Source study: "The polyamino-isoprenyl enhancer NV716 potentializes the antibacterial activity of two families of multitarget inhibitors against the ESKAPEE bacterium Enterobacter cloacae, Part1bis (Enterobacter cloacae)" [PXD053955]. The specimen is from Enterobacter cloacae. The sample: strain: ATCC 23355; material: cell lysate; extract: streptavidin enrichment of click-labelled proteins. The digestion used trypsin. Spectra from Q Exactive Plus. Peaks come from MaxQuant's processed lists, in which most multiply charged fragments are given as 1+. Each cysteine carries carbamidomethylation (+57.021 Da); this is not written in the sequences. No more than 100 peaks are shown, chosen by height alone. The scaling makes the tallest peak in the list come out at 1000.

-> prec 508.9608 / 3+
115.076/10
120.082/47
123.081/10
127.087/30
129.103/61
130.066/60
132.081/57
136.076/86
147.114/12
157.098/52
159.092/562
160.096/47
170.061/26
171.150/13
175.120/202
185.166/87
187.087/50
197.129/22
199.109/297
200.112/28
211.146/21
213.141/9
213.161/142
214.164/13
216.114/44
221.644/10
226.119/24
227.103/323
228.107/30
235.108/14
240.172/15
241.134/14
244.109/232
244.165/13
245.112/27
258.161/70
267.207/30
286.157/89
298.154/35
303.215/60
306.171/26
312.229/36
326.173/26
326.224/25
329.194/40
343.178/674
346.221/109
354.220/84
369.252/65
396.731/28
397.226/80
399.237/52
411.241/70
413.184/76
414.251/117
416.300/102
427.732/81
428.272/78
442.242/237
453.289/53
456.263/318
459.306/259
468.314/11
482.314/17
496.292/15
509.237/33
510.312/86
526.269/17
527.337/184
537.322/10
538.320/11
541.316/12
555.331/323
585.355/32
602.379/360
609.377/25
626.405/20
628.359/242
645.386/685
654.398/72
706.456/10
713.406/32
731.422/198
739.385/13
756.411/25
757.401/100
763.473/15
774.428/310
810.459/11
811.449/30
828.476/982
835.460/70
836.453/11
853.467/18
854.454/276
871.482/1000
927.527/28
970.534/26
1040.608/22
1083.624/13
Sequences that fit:
#1 VGWVLVPEWLK(+43.01)R (90%)
Mods: carbamylation on K11; Formula: C74H113N19O16; Calculated monoisotopic mass: 1523.8613 Da; Mass error: -0.5 ppm; Bonds covered: 11 of 11; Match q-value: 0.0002; Measured neutral mass: 1523.861 Da; Stretches of unproven order: none
Interpreted peaks: a2+ = 129.103 | b2+ = 157.098 | immonium W = 159.092 | immonium W M+1 = 160.096 | y1+ = 175.120 | internal-VL-CO = 185.166 | internal-VP = 197.129 | internal-PE-CO = 199.109 | internal-PE-CO M+1 = 200.112 | internal-VL = 213.161 | internal-VL M+1 = 214.164 | internal-GW-CO = 216.114 | y3-NH3++ = 221.644 | internal-PE = 227.103 | internal-PE M+1 = 228.107 | internal-GW = 244.109 | internal-GW M+1 = 245.112 | internal-WV-CO = 258.161 | internal-WV = 286.157 | internal-VLV = 312.229 | internal-VPE = 326.173 | y2-NH3+ = 329.194 | b3+ = 343.178 | y2+ = 346.221 | internal-PEW = 413.184 | a4+ = 414.251 | y6-NH3++ = 427.732 | b4+ = 442.242 | internal-GWVL = 456.263 | y3+ = 459.306 | internal-PEWL = 526.269 | a5+ = 527.337 | b5-H2O+ = 537.322 | b5+ = 555.331 | a6+ = 626.405 | y4-NH3+ = 628.359 | y4+ = 645.386 | b6+ = 654.398 | y11++ = 713.406 | y5-H2O+ = 756.411 | y5-NH3+ = 757.401 | y5+ = 774.428 | y6-H2O+ = 853.467 | y6-NH3+ = 854.454 | y6+ = 871.482